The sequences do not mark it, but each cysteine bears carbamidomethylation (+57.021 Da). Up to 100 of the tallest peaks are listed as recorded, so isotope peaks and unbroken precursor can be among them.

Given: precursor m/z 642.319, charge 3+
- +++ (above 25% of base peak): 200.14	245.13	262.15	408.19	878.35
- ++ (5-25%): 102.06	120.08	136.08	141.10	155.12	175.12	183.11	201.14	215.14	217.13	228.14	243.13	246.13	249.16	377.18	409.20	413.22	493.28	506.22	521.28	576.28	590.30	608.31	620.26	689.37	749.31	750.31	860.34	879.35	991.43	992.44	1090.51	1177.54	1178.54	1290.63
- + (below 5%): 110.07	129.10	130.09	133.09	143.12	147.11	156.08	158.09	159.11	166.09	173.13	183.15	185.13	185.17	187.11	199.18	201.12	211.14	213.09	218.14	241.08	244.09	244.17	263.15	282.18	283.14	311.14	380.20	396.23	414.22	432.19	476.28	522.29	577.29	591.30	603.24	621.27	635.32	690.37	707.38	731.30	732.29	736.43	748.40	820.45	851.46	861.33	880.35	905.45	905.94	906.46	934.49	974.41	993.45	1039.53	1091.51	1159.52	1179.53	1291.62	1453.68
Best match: NIPFYISVLEENEDSR
Confidence: 0.99
Lower-ranked matches: n/a
Modified residues: none
Molecular formula: C85H129N21O30
Bonds covered: 14 of 15
Species: Homo sapiens
Order not fixed by the main ion series: P3-F4
Ions assigned: 175.12 y1, 262.15 y2, 377.18 y3, 506.22 y4, 620.26 y5, 749.31 y6, 878.35 y7, 991.43 y8, 1090.51 y9, 1177.54 y10, 1290.63 y11, 1453.68 y12, 905.94 y15^2+, 228.14 b2, 635.32 b5, 748.40 b6, 158.09 y1-NH3, 603.24 y5-NH3, 731.30 y6-H2O, 860.34 y7-H2O, 861.33 y7-NH3, 974.41 y8-NH3, 1159.52 y10-H2O, 200.14 a2, 159.11 int. SV-CO, 173.13 int. IS-CO, 183.11 int. IS-H2O, 183.15 int. IP-CO, 187.11 int. SV, 201.12 int. IS, 211.14 int. IP, 215.14 int. LE-CO, 217.13 int. PF-CO, 243.13 int. LE, 244.09 int. EN, 245.13 int. PF, 283.14 int. FY-CO, 311.14 int. FY, 408.19 int. PFY, 521.28 int. IPFY, 608.31 int. PFYIS, 707.38 int. PFYISV, 102.06 imm. E, 120.08 imm. F, 136.08 imm. Y, 201.14 a2 M+1, 218.14 int. PF-CO M+1, 246.13 int. PF M+1, 263.15 y2 M+1, 409.20 int. PFY M+1, 522.29 int. IPFY M+1, 621.27 y5 M+1, 750.31 y6 M+1, 879.35 y7 M+1, 880.35 y7 M+2, 992.44 y8 M+1, 993.45 y8 M+2, 1091.51 y9 M+1, 1178.54 y10 M+1, 1291.62 y11 M+1

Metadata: The biological material was derived from Homo sapiens. The sample: method: Q Exactive, LC-MS/MS. Proteolysis: trypsin. Fragmentation | HCD.